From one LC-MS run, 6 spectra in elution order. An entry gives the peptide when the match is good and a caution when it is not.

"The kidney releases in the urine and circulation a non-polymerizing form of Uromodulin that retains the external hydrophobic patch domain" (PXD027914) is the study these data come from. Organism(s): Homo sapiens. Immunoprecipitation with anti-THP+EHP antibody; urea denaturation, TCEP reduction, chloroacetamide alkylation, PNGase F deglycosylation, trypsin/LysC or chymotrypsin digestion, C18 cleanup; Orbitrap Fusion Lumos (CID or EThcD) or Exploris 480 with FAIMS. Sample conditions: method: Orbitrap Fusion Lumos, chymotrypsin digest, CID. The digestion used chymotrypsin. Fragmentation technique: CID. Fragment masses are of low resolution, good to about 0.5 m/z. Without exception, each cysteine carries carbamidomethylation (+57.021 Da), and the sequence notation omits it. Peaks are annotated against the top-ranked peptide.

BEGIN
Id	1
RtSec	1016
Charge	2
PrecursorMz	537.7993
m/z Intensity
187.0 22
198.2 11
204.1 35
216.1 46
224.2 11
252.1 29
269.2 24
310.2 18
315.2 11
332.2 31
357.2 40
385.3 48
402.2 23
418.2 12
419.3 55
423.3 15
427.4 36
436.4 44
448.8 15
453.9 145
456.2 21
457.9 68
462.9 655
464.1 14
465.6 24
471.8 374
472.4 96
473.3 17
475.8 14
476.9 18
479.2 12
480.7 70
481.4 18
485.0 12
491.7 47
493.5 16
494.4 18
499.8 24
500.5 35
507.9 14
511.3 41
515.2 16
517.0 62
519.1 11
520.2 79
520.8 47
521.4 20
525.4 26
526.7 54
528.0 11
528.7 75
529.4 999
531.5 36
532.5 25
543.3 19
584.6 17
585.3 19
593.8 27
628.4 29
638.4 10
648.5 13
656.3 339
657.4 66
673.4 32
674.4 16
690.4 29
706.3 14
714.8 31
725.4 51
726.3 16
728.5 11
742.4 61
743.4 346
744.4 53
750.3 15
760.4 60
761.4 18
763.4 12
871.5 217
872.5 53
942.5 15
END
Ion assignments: no ion series assigned
Best candidate: no peptide assigned

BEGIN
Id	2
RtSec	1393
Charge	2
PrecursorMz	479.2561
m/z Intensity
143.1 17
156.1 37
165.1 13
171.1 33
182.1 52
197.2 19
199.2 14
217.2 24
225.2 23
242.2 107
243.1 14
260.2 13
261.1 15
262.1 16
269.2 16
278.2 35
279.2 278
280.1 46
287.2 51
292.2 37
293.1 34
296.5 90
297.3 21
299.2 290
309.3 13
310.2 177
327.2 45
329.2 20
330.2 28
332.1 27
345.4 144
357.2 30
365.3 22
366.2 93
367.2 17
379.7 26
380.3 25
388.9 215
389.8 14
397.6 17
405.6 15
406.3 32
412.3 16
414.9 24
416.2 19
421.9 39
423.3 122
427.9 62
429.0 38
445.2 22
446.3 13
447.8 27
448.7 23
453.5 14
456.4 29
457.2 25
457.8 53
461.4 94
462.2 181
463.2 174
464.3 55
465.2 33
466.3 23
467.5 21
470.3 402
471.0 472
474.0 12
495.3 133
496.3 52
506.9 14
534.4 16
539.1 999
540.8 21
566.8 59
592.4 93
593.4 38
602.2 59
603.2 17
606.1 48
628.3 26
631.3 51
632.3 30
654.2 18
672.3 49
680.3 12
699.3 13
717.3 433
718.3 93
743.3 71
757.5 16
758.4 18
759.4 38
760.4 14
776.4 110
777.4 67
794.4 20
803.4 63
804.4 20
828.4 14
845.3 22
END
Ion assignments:
182.1	y1 +Y
366.2	y3 +PS
463.2	y4 +P
631.3	y6 +PA
327.2	b3 +TPK
495.3	b5 +PA
592.4	b6 +P
345.4	b7^2 +P
776.4	b8 +S
388.9	b8^2
445.2	y4-H2O
310.2	b3-NH3
406.3	b4-H2O
672.3	b7-NH3
171.1	a2
299.2	a3
470.3	precursor-H2O^2
367.2	y3 13C
464.3	y4 13C
496.3	b5 13C
593.4	b6 13C
777.4	b8 13C
Best candidate: TPKPAPPSY (0.99)
Modifications: none
Cleavages seen: 5 of 8
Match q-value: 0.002

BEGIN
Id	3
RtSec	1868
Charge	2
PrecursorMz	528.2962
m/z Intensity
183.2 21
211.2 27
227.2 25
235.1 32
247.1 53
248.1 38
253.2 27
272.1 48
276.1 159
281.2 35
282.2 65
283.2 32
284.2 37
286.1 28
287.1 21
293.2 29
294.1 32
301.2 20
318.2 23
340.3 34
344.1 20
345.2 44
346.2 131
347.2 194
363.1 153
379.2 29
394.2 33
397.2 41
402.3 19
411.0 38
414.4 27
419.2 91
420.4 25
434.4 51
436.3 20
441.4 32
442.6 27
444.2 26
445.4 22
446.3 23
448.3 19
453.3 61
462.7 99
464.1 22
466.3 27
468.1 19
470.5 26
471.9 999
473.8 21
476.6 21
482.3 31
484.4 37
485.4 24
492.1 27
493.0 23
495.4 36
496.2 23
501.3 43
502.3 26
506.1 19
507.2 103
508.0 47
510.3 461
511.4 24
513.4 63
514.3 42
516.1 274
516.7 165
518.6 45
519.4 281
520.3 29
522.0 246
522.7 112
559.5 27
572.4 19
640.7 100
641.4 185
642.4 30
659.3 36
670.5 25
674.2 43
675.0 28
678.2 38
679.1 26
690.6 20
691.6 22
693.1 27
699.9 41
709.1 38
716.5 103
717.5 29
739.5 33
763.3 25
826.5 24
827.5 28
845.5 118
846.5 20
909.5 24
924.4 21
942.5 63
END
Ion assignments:
444.2	y4
659.3	y6 +SQ
716.5	y7 +G
845.5	y8 +E
942.5	y9 +P
471.9	y9^2
211.2	b2 +IP
340.3	b3 +E
397.2	b4 +G
484.4	b5 +S
641.4	y6-H2O
827.5	y8-H2O
379.2	b4-H2O
466.3	b5-H2O
183.2	a2
462.7	b9^2 or y9-H2O^2
519.4	precursor-H2O^2
717.5	y7 13C
846.5	y8 13C
Best candidate: IPEGSQRVGL (0.98)
Modifications: none
Cleavages seen: 6 of 9
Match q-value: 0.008

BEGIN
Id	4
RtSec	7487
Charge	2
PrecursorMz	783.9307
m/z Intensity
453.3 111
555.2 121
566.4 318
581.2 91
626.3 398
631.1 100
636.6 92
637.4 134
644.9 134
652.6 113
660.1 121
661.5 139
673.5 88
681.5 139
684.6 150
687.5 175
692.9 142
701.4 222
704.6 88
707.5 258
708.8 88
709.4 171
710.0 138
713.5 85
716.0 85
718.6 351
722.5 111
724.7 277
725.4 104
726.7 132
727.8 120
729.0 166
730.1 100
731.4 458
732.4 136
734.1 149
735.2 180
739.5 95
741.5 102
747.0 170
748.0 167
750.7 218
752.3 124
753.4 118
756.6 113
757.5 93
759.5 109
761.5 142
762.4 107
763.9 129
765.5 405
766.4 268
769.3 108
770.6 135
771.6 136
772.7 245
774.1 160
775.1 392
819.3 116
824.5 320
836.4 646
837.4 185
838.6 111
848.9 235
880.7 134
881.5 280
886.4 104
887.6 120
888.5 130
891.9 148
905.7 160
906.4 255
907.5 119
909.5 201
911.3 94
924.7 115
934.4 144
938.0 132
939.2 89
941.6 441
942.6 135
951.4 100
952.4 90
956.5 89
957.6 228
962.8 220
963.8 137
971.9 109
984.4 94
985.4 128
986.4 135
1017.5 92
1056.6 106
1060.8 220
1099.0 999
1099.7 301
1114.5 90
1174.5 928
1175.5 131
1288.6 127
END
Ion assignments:
731.4	y6
941.6	y8 +PI
1056.6	y9 +D
626.3	b6
836.4	b8 +PI
1288.6	b12
819.3	b8-NH3
775.1	precursor-H2O^2
732.4	y6 13C
837.4	b8 13C
942.6	y8 13C
Best candidate: APDNLDPIPKNILF (0.95)
Modifications: none
Cleavages seen: 4 of 13
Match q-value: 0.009

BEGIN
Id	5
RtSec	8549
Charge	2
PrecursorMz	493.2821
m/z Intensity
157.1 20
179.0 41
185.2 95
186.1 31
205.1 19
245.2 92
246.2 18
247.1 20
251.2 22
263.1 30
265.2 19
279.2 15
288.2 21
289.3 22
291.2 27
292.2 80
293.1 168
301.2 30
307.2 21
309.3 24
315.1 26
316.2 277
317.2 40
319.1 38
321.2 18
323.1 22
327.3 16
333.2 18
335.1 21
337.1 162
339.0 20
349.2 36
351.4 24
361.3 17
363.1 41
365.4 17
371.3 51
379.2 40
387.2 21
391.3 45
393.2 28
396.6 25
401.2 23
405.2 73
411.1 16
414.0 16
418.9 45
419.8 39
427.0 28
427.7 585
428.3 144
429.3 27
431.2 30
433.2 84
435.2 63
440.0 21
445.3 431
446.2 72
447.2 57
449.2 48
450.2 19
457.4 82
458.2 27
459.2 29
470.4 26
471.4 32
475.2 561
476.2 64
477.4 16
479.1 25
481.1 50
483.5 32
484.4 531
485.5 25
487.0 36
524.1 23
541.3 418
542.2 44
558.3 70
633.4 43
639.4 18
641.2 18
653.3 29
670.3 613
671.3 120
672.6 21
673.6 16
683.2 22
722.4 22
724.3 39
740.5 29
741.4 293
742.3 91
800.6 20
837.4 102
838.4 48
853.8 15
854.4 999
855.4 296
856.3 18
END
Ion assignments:
245.2	y2 +LL
316.2	y3 +A
445.3	y4 +E
558.3	y5 +L
800.6	y7 +EL
186.1	b2 +NA
315.1	b3 +E
428.3	b4 +L
541.3	b5 +L
670.3	b6 +E
741.4	b7 +A
854.4	b8 +L
837.4	b8-NH3
484.4	precursor-H2O^2
429.3	b4 13C
446.2	y4 13C
542.2	b5 13C
742.3	b7 13C
838.4	b8-NH3 13C
855.4	b8 13C
Best candidate: NAELLEALL (0.99)
Modifications: none
Cleavages seen: 7 of 8
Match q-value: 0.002

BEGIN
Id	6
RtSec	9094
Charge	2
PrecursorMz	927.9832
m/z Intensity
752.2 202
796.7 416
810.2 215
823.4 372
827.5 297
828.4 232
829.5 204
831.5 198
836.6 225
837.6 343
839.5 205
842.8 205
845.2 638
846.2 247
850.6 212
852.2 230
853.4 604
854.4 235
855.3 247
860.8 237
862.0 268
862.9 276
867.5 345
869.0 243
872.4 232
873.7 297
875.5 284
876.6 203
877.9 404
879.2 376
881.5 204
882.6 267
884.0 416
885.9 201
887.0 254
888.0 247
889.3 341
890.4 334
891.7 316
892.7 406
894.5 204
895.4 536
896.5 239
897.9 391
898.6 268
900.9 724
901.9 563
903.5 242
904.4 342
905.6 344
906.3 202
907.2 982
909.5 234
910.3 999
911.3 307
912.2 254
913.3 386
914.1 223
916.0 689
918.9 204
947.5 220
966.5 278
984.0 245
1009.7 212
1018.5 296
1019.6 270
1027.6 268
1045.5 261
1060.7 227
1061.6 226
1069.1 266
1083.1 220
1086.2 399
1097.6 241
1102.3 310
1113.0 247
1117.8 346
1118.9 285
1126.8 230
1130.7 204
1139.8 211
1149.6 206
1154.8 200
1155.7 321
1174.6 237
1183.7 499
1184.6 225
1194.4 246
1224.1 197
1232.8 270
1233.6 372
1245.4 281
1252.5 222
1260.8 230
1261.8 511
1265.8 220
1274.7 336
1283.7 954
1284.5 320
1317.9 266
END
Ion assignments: no ion series assigned
Best candidate: unidentified